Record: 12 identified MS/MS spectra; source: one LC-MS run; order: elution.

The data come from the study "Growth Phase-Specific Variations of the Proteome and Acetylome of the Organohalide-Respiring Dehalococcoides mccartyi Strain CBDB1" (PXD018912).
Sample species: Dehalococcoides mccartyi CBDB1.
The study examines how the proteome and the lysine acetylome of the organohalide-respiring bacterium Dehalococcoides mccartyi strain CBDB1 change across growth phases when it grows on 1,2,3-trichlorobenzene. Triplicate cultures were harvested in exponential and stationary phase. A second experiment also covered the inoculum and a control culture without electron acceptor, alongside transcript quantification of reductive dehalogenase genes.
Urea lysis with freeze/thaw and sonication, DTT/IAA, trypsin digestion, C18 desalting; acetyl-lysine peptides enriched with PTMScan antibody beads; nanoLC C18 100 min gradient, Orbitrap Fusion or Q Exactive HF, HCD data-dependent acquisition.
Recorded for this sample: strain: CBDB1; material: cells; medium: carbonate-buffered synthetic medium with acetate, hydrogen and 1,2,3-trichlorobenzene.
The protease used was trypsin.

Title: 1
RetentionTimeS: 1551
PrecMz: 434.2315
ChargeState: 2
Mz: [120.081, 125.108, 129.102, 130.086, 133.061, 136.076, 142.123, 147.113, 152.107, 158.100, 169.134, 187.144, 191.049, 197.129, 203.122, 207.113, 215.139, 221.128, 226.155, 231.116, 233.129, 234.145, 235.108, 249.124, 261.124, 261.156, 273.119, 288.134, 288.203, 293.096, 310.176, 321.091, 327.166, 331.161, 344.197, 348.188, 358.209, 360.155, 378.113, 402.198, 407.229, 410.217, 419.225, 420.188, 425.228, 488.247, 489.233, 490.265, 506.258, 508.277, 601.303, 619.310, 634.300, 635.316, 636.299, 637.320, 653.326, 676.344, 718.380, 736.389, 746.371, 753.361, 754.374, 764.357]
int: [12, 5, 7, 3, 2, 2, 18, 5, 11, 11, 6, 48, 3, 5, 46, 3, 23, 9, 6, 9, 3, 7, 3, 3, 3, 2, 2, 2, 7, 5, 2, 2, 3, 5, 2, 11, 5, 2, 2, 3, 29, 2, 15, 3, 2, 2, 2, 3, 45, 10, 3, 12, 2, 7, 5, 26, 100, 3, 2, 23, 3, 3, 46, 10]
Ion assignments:
ion	m/z
y1 +K	147.11
y2 +S	234.15
y3 +N	348.19
y4 +A	419.23
y5 +S	506.26
y6 +F	653.33
y6²⁺	327.17
y7 +T	754.37
b2 +LT	215.14
y1-H2O	129.10
y1-NH3	130.09
y3-NH3	331.16
y4-NH3	402.20
y5-H2O	488.25
y5-NH3	489.23
y6-H2O	635.32
y6-NH3	636.30
b2-H2O	197.13
b3-H2O	344.20
a2	187.14
precursor-H2O²⁺	425.23
internal-FS-CO	207.11
internal-TF-CO	221.13
internal-FS	235.11
internal-TF	249.12
internal-SAN	273.12
internal-SANS	360.16
internal-FSAN	420.19
immonium F	120.08
Sequence: LTFSANSK (firm)
Calculated mass: 866.4498 Da | Matched intensity: 57% | Protein's organism: Dehalococcoides mccartyi | Order taken from the database: none

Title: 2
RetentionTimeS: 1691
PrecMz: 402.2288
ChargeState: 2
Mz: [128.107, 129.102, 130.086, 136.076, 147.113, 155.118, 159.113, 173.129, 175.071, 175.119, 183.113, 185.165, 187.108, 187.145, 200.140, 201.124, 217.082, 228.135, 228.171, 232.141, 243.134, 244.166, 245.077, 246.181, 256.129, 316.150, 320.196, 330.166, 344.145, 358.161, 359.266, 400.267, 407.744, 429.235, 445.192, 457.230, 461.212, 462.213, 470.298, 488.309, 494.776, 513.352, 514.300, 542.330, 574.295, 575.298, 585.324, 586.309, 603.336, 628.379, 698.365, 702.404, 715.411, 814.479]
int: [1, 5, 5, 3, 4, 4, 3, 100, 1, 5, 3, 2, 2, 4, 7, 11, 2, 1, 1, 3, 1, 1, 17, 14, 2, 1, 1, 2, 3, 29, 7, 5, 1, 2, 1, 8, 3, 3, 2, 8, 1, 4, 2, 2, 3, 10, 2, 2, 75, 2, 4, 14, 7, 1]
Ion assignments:
ion	m/z
y1 +K	147.11
y2 +V	246.18
y3 +L	359.27
y4 +E	488.31
y5 +D	603.34
y6 +V	702.40
b2 +TV	201.12
b3 +D	316.15
b4 +E	445.19
y1-H2O	129.10
y1-NH3	130.09
y2-H2O	228.17
y4-H2O	470.30
y5-H2O	585.32
y5-NH3	586.31
b2-H2O	183.11
a2	173.13
internal-DE-CO	217.08
internal-EL	243.13
internal-DE	245.08
internal-VDE	344.15
internal-DEL	358.16
internal-VDEL	457.23
Sequence: TVDELVK (firm)
Calculated mass: 802.4436 Da | Matched intensity: 77% | Protein's organism: Dehalococcoides mccartyi | Order taken from the database: none

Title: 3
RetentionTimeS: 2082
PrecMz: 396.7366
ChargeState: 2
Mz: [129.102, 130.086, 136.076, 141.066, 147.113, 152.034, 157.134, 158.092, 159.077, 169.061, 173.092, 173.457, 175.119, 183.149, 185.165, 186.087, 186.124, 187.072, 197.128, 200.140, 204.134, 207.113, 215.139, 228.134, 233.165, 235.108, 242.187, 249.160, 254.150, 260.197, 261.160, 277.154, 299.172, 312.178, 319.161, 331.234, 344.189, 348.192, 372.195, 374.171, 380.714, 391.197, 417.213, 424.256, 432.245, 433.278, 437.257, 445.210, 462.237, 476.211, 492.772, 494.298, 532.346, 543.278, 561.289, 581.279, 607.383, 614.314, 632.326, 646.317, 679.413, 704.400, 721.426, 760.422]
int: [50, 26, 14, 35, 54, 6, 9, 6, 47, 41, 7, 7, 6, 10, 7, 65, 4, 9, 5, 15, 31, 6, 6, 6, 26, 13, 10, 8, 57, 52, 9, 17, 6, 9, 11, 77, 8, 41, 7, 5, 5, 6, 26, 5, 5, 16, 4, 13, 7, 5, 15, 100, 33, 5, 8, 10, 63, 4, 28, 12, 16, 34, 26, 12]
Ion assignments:
ion	m/z
y1 +K	147.11
y2 +L	260.20
y3 +A	331.23
y4 +Y	494.30
y5 +I	607.38
y6 +N	721.43
b2 +AN	186.09
b3 +I	299.17
b4 +Y	462.24
y1-H2O	129.10
y1-NH3	130.09
y2-H2O	242.19
y6-NH3	704.40
b2-NH3	169.06
b4-NH3	445.21
a2	158.09
internal-NI-CO	200.14
internal-YA-CO	207.11
internal-NI	228.13
internal-YA	235.11
internal-IY-CO	249.16
internal-IY	277.15
internal-IYA	348.19
internal-NIY	391.20
immonium Y	136.08
Sequence: ANIYALK (good)
Calculated mass: 791.4541 Da | Matched intensity: 59% | Protein's organism: Dehalococcoides mccartyi | Order taken from the database: none
Probable co-eluting peptide: DAELKAELDGK/3 at m/z 396.88, with b2 187.07, y2 204.13, y3 319.16, y4 432.25, y5 561.29, y6 632.33, y7 760.42

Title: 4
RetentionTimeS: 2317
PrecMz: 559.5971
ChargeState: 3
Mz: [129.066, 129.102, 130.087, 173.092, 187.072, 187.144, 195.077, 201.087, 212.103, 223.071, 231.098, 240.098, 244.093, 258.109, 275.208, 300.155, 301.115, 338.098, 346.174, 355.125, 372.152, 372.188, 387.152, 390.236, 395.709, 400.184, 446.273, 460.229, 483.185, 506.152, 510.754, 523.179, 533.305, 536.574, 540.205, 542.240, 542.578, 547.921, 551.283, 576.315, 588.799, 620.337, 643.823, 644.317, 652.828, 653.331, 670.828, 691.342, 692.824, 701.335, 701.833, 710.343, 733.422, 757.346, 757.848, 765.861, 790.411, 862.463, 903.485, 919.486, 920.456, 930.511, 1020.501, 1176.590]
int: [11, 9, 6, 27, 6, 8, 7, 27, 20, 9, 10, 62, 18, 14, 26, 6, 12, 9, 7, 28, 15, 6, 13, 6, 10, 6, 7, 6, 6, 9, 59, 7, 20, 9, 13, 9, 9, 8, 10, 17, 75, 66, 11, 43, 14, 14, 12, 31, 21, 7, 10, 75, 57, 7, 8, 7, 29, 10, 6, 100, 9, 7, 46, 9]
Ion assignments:
ion	m/z
y2 +KK	275.21
y3 +D	390.24
y4 +W	576.32
y5 +D	691.34
y5²⁺	346.17
y6 +V	790.41
y6²⁺	395.71
y7²⁺ +E	460.23
y8 +T	1020.50
y8²⁺	510.75
y10 +GV	1176.59
y10²⁺	588.80
y11²⁺ +Q	652.83
y12²⁺ +D	710.34
b2 +EQ	258.11
y1-H2O	129.10
y1-NH3	130.09
y9-H2O²⁺	551.28
y11-H2O²⁺	643.82
y11-NH3²⁺	644.32
y12-H2O²⁺	701.34
y12-NH3²⁺	701.83
y13-NH3²⁺	765.86
b2-H2O	240.10
b3-H2O	355.13
b4-H2O	483.19
b5-H2O	540.21
internal-TE	231.10
internal-QD	244.09
internal-DQG	301.12
internal-QDQ	372.15
internal-DQGV	400.18
y11²⁺ iso1	653.33
Sequence: EQDQGVTEVDWDKK (firm)
Calculated mass: 1675.7689 Da | Matched intensity: 57% | Order taken from the database: E1-Q2, G5-V6

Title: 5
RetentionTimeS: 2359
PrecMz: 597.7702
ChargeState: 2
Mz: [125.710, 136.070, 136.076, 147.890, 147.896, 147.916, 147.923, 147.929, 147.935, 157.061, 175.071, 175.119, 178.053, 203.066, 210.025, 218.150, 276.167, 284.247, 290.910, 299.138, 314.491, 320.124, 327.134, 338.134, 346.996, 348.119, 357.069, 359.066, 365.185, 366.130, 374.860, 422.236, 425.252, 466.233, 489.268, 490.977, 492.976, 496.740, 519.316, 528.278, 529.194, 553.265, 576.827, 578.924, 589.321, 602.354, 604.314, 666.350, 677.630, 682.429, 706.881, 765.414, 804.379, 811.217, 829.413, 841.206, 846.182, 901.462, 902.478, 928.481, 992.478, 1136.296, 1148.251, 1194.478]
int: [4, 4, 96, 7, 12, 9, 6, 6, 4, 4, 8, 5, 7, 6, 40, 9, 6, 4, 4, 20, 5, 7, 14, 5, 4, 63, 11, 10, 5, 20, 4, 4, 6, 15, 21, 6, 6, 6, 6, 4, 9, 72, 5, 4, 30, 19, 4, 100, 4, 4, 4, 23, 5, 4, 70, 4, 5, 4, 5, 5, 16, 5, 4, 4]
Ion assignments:
ion	m/z
y2 +AK	218.15
y3 +M(ox)	365.19
y4 +T	466.23
y5 +S	553.27
y6 +L	666.35
y7 +Y	829.41
y8 +Y	992.48
y8²⁺	496.74
b2 +DS	203.07
b3 +Y	366.13
b4 +Y	529.19
y5-CH4SO	489.27
y6-CH4SO	602.35
y7-CH4SO	765.41
y8-CH4SO	928.48
b3-H2O	348.12
a2	175.07
a3	338.13
internal-YY-CO	299.14
internal-YY	327.13
immonium Y	136.08
Sequence: DSYYLSTM(ox)AK (firm)
Calculated mass: 1193.5274 Da | Matched intensity: 67% | Order taken from the database: D1-S2, A9-K10

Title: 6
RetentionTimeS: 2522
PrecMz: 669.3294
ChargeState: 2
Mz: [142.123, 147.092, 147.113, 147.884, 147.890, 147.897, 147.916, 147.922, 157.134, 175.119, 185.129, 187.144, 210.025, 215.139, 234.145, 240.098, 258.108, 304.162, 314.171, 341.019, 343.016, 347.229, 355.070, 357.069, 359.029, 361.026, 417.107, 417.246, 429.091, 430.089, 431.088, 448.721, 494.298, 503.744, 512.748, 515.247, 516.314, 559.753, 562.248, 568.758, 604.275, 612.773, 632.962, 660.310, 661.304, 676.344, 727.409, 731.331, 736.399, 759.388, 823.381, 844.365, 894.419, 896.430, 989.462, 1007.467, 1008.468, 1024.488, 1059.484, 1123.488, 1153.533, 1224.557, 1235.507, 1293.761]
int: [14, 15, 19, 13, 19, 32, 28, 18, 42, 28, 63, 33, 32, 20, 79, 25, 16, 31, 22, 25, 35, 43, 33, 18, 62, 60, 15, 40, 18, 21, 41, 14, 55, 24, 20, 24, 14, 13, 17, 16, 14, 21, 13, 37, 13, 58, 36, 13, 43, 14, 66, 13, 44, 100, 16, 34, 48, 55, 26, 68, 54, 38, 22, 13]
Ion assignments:
ion	m/z
y1 +K	147.11
y2 +S	234.15
y3 +L	347.23
y4 +F	494.30
y6 +NQ	736.40
y7 +C(cam)	896.43
y7²⁺	448.72
y8 +Q	1024.49
y8²⁺	512.75
y9 +E	1153.53
b2 +LA	185.13
b3 +E	314.17
b7	844.37
y8-NH3	1007.47
y8-H2O²⁺	503.74
y9-NH3²⁺	568.76
y10-NH3²⁺	604.28
a2	157.13
Sequence: LAEQC(cam)NQFLSK (firm)
Calculated mass: 1336.6445 Da | Matched intensity: 35% | Protein's organism: Dehalococcoides mccartyi | Order taken from the database: L1-A2, N6-Q7
Probable co-eluting peptide: LTDNAM(ox)C(cam)VLER/2 at m/z 669.31, with y1 175.12, b2 215.14, y2 304.16, y3 417.25, b5 515.25, y4 516.31, y5 676.34, y6 823.38, y7 894.42, y9 1123.49

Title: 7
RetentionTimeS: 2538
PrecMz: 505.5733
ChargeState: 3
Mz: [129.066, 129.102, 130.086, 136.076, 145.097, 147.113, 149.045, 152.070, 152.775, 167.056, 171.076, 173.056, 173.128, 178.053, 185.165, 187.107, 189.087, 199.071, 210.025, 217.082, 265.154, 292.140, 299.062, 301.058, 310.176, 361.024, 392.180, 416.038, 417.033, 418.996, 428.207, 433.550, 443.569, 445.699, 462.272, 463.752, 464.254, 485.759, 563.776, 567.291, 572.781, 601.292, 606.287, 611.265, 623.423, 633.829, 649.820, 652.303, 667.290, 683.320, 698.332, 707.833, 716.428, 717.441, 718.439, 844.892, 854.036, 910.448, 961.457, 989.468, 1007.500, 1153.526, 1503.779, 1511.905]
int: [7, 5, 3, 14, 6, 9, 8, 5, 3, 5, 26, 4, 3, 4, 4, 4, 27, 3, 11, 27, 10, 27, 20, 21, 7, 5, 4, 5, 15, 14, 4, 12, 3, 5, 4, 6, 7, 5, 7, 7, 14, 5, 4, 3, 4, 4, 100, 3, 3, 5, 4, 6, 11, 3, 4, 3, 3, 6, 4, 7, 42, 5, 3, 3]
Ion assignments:
ion	m/z
y1 +K	147.11
y2 +Y	310.18
y5 +C(cam)NV	683.32
y7 +NI	910.45
y8 +P	1007.50
y9²⁺ +H	572.78
y10²⁺ +G	601.29
y11²⁺ +P	649.82
y11³⁺	433.55
b2 +TD	217.08
y1-H2O	129.10
y1-NH3	130.09
y12-H2O²⁺	698.33
b2-H2O	199.07
a2	189.09
internal-PGH	292.14
immonium Y	136.08
Sequence: TDPGHPNIC(cam)NVYK (firm)
Calculated mass: 1513.6984 Da | Matched intensity: 50% | Protein's organism: Dehalococcoides mccartyi | Order taken from the database: T1-D2, N7-I8, C9-V11

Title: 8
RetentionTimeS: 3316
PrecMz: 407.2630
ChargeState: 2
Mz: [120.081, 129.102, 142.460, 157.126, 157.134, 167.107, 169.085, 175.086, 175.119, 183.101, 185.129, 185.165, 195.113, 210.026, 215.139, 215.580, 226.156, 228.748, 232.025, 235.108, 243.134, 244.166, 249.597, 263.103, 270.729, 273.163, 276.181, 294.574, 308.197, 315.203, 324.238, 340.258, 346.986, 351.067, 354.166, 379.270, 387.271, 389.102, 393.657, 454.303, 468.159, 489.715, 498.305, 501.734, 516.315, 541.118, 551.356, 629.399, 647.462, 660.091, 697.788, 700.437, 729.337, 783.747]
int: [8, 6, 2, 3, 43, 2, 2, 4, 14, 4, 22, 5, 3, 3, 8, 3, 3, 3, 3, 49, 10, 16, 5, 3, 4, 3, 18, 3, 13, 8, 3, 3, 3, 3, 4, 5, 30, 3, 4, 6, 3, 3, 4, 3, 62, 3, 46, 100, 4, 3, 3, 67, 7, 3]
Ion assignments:
ion	m/z
y1 +R	175.12
y3 +VL	387.27
y4 +E	516.32
y5 +I	629.40
y5²⁺	315.20
y6 +A	700.44
b2 +LA	185.13
y4-H2O	498.31
a2	157.13
internal-IE-CO	215.14
internal-IE	243.13
Sequence: LAIEVLR (firm)
Calculated mass: 812.5120 Da | Matched intensity: 57% | Protein's organism: Dehalococcoides mccartyi | Order taken from the database: V5-L6

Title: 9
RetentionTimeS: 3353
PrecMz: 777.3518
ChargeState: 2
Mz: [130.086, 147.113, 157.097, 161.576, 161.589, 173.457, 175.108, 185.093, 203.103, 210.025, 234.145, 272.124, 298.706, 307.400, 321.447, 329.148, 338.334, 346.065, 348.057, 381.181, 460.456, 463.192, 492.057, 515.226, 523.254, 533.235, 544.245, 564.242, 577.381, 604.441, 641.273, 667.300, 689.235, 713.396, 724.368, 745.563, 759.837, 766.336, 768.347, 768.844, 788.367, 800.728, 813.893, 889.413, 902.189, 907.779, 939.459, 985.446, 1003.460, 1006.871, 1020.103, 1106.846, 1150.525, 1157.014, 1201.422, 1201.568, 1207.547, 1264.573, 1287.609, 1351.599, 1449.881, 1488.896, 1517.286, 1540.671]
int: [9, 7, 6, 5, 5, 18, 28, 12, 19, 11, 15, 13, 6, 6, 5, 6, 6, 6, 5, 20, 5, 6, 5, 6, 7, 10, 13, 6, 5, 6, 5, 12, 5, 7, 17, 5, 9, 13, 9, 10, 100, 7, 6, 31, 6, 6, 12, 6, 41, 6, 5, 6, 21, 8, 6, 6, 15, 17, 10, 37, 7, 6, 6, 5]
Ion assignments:
ion	m/z
y1 +K	147.11
y2 +S	234.15
y3 +M(ox)	381.18
y4 +Y	544.25
y6 +PF	788.37
y7 +T	889.41
y8 +N	1003.46
y9 +F	1150.53
y10 +G	1207.55
y11 +G	1264.57
y12 +S	1351.60
b2 +TT	203.10
b8	766.34
y1-NH3	130.09
y6-CH4SO	724.37
y8-CH4SO	939.46
y8-H2O	985.45
y12-CH4SO	1287.61
y12-H2O²⁺	667.30
b2-H2O	185.09
b3-H2O	272.12
b4-H2O	329.15
b6-H2O	533.24
a2	175.11
precursor-H2O²⁺	768.35
precursor-NH3²⁺	768.84
Sequence: TTSGGFNTPFYM(ox)SK (firm)
Calculated mass: 1552.6868 Da | Matched intensity: 68% | Protein's organism: Dehalococcoides mccartyi | Order taken from the database: P9-F10

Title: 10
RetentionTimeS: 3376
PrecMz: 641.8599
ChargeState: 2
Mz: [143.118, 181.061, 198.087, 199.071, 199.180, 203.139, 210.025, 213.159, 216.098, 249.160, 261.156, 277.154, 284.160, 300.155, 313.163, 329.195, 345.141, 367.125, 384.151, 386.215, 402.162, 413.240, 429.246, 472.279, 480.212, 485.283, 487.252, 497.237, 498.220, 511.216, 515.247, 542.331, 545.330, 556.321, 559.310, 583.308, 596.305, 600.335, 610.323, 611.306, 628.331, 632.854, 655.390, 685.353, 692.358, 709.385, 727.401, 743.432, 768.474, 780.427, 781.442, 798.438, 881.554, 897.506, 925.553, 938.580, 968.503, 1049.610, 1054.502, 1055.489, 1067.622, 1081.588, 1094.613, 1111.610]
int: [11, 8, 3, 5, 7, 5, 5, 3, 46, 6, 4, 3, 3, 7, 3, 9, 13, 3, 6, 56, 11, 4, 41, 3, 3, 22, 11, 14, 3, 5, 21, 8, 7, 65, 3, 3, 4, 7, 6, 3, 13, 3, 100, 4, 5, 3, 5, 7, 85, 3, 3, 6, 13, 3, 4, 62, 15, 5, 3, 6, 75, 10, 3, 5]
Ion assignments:
ion	m/z
y3 +PGR	329.20
y4 +G	386.22
y5 +V	485.28
y6 +A	556.32
y7 +V	655.39
y8 +I	768.47
y9 +L	881.55
y10 +G	938.58
y11 +E	1067.62
b2 +SQ	216.10
b3 +E	345.14
b4 +G	402.16
b5 +L	515.25
b6 +I	628.33
b7 +V	727.40
b8 +A	798.44
b9 +V	897.51
y11-H2O	1049.61
b2-H2O	198.09
b2-NH3	199.07
b4-H2O	384.15
b5-H2O	497.24
b5-NH3	498.22
b6-H2O	610.32
b6-NH3	611.31
b7-H2O	709.39
b8-H2O	780.43
a5	487.25
a6	600.34
precursor-H2O²⁺	632.85
internal-IV	213.16
internal-EGL	300.16
internal-EGLI	413.24
Sequence: SQEGLIVAVGPGR (firm)
Calculated mass: 1281.7041 Da | Matched intensity: 77% | Protein's organism: Dehalococcoides mccartyi | Order taken from the database: S1-Q2, P11-R13

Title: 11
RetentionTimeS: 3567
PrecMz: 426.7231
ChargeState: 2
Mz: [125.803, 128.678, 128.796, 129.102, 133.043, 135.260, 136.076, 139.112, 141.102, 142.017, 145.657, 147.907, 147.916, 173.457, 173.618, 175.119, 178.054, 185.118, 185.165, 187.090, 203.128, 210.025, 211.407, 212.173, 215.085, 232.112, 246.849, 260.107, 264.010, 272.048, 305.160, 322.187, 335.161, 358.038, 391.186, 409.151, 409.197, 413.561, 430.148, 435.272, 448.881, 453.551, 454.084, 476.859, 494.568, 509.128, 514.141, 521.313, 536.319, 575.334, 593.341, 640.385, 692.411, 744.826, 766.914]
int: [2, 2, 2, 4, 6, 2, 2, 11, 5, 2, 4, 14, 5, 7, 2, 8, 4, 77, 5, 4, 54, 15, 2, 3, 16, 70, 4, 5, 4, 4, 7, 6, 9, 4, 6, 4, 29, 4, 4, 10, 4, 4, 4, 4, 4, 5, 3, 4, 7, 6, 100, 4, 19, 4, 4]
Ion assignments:
ion	m/z
y1 +R	175.12
y2 +F	322.19
y3 +L	435.27
y4 +T	536.32
y5 +G	593.34
y6 +V	692.41
b2 +C(cam)V	260.11
y2-NH3	305.16
y5-H2O	575.33
a1	133.04
a2	232.11
Sequence: C(cam)VGTLFR (firm)
Calculated mass: 851.4324 Da | Matched intensity: 40% | Protein's organism: Dehalococcoides mccartyi | Order taken from the database: none

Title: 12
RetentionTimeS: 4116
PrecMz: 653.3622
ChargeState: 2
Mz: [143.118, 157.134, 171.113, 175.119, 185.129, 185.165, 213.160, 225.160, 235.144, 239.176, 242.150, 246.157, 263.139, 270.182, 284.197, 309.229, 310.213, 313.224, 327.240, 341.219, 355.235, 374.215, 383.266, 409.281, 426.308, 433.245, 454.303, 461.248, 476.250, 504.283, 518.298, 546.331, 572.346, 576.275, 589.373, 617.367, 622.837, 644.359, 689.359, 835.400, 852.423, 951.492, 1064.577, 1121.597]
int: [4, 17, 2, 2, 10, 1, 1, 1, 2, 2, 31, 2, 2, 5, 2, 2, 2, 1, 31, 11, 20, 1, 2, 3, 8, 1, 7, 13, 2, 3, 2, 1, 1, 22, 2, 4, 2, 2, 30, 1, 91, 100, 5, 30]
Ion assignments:
ion	m/z
y1 +R	175.12
y2 +A	246.16
y3 +Q	374.22
y4 +S	461.25
y5 +D	576.28
y6 +L	689.36
y7 +Y	852.42
y8 +V	951.49
y8²⁺	476.25
y9 +I	1064.58
y10 +G	1121.60
b2 +AL	185.13
b3 +G	242.15
b4 +I	355.24
b5 +V	454.30
b6 +Y	617.37
y7-NH3	835.40
a2	157.13
a4	327.24
a5	426.31
a6	589.37
precursor-H2O²⁺	644.36
internal-LG-CO	143.12
internal-LG	171.11
internal-IV-CO	185.17
internal-IV	213.16
internal-VY-CO	235.14
internal-VY	263.14
internal-GIV	270.18
internal-LGI	284.20
internal-LGIV	383.27
internal-GIVY	433.25
Sequence: ALGIVYLDSQAR (firm)
Calculated mass: 1304.7089 Da | Matched intensity: 94% | Protein's organism: Dehalococcoides mccartyi | Order taken from the database: A1-L2